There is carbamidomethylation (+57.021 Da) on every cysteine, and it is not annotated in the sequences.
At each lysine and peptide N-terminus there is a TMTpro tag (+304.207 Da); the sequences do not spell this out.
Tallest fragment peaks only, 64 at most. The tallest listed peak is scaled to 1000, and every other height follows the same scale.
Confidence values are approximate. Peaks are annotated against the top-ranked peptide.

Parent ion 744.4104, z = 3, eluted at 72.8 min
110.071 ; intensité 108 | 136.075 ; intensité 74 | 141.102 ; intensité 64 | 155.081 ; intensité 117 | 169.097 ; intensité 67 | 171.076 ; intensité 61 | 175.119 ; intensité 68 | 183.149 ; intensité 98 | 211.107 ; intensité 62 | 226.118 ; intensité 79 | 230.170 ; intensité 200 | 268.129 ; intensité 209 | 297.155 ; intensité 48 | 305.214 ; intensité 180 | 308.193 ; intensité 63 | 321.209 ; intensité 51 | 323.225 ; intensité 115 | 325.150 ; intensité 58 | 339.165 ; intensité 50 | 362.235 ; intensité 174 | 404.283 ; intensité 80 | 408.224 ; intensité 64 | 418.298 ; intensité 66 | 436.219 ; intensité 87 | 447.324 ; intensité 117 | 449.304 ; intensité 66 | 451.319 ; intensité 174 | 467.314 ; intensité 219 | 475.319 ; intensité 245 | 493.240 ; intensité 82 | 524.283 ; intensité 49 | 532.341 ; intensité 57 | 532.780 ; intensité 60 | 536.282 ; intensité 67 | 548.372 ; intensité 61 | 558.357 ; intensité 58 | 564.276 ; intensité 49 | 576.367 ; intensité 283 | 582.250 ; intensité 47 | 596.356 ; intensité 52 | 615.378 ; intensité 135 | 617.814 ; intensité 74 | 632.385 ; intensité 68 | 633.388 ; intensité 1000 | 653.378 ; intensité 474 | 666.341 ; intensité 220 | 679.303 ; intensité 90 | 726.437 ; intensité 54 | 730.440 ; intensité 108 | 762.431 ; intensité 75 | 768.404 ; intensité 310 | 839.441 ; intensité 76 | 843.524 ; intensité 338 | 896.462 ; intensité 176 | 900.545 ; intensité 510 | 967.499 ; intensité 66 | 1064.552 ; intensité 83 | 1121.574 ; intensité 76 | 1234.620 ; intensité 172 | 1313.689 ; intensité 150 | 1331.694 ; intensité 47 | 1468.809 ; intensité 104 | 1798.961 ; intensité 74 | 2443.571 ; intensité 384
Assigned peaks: none made
Proposed sequence: unidentified
Observed mass: 2230.209 Da

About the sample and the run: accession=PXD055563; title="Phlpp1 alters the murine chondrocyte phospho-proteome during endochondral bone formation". The sample originates from Mus musculus. Experimental condition: material: chondrocytes; extract: total protein (unenriched); fraction: 05. The protease here was trypsin. Measurements were performed with Orbitrap Fusion Lumos as the instrument.